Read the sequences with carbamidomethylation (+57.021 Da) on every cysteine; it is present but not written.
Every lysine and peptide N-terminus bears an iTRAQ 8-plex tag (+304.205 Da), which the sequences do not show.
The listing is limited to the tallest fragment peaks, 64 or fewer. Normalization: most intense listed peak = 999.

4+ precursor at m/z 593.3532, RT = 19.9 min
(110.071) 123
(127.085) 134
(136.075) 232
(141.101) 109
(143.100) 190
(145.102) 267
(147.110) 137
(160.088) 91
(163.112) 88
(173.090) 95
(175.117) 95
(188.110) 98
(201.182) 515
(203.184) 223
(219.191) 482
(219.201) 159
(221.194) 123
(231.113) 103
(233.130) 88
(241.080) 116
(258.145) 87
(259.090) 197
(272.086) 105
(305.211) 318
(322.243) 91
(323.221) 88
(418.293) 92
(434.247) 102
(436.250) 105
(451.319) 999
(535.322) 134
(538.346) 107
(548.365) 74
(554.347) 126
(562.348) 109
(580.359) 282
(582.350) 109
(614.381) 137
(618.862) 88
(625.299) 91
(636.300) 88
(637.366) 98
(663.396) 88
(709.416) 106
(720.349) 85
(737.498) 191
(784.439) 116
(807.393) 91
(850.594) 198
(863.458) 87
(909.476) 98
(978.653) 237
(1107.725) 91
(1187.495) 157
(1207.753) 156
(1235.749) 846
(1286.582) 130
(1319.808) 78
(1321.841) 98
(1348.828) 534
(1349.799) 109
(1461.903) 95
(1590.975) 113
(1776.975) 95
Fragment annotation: 451.319 is y1 +K; 580.359 is y2 +E; 709.416 is y3 +E; 909.476 is y5 +EA; 850.594 is b2 +KL; 978.653 is b3 +Q; 554.347 is b4++ +E; 1235.749 is b5 +Q; 1348.828 is b6 +I; 1461.903 is b7 +I; 1590.975 is b8 +E; 562.348 is y2-H2O; 1207.753 is a5; 305.211 is whole tag
Proposed sequence: KLQEQIIEAEEK (firm)
Modifications: only the fixed ones; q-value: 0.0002; Precursor neutral mass: 2369.384 Da; Stretches of unproven order: K1-L2

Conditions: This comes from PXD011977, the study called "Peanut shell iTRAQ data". In terms of species, the sample is from Arachis hypogaea. Digestion was done with trypsin. The instrument was TripleTOF 5600.